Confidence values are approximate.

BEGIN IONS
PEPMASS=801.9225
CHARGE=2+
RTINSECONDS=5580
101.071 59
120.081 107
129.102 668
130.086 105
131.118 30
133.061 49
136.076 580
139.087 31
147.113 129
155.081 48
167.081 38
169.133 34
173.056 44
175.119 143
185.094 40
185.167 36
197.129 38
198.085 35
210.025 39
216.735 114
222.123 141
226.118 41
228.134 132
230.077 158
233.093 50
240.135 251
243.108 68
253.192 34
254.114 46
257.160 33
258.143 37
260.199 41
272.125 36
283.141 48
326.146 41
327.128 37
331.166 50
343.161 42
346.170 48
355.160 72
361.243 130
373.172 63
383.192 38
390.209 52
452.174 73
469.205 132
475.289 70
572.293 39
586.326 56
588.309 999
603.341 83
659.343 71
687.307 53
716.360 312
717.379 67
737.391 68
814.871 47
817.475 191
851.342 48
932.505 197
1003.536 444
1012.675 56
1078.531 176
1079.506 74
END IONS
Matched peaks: 147.113 -> y1 +K, 260.199 -> y2 +L, 361.243 -> y3 +T, 475.289 -> y4 +N, 603.341 -> y5 +Q, 817.475 -> y7 +TI, 932.505 -> y8 +D, 1003.536 -> y9 +A, 737.391 -> y13++, 258.143 -> b2 +EK, 373.172 -> b3 +D, 129.102 -> y1-H2O, 130.086 -> y1-NH3, 586.326 -> y5-NH3, 240.135 -> b2-H2O, 355.160 -> b3-H2O, 469.205 -> b4-H2O, 343.161 -> internal DNL, 101.071 -> Imm-Q
ID: EKDNLADTIQNTLK (prob. 0.99)
Mass error: +2.7 ppm; From protein: Uncharacterized protein (8035856, B7Q4P0); Species: Ixodes scapularis; Precursor neutral mass: 1601.830 Da

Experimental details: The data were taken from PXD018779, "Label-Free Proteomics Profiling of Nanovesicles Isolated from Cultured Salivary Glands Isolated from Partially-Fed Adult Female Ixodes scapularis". Sample origin: Ixodes scapularis. Experimental condition: material: salivary gland extracellular vesicles; time: partially fed adult female, 24 hours ex vivo culture; medium: L15C300 vesicle-free medium; extract: sucrose gradient vesicle fraction. The proteins were cleaved with trypsin. Measurements were performed with Q Exactive HF as the instrument.